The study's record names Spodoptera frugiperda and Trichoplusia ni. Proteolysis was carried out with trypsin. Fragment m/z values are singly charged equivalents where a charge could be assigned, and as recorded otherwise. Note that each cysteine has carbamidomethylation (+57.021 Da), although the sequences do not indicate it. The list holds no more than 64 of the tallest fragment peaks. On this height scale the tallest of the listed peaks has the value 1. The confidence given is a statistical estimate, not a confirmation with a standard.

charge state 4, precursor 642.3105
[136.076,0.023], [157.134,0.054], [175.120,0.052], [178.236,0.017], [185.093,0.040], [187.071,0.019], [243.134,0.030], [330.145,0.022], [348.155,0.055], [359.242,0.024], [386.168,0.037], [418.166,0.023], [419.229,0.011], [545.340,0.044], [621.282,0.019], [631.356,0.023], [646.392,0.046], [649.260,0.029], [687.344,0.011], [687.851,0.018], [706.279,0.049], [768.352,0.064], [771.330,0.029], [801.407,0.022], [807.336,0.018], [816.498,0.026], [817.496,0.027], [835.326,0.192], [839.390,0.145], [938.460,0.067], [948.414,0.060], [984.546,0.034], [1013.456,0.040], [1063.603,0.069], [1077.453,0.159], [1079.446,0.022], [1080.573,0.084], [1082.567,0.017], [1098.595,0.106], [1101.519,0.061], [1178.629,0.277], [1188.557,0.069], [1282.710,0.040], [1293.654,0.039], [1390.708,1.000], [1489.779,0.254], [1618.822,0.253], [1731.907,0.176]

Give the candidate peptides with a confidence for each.
ERDTM(+15.99)GELEVPDDRLYGAQTVR (near certain, 98%)

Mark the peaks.
imm(Y) at 136.076 | y1 at 175.120 | int(GE) at 187.071 | int(EL) at 243.134 | b7++ at 418.166 | y6 at 631.356 | b5 at 649.260 | y12-NH3++ at 687.344 | y12-NH3++ iso1 at 687.851 | b6 at 706.279 | b7-CH4SO at 771.330 | y14-NH3++ at 801.407 | a7 at 807.336 | b7 at 835.326 | b8 at 948.414 | b9-CH4SO at 1013.456 | y9 at 1063.603 | b9 at 1077.453 | y10 at 1178.629 | y11 at 1293.654 | y12 at 1390.708 | y13 at 1489.779 | y14 at 1618.822 | y15 at 1731.907

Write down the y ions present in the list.
y1, y6, y9, y10, y11, y12, y13, y14 and y15.

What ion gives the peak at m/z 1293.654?
Peak m/z 1293.654 -> y11: the last 11 residues (DDRLYGAQTVR), charge 1+.

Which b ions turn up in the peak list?
b5, b6, b7, b8 and b9.

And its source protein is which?
fumarate hydratase (LOC113495603, A0A7E5VPI4, Trichoplusia ni), residues 41 to 62.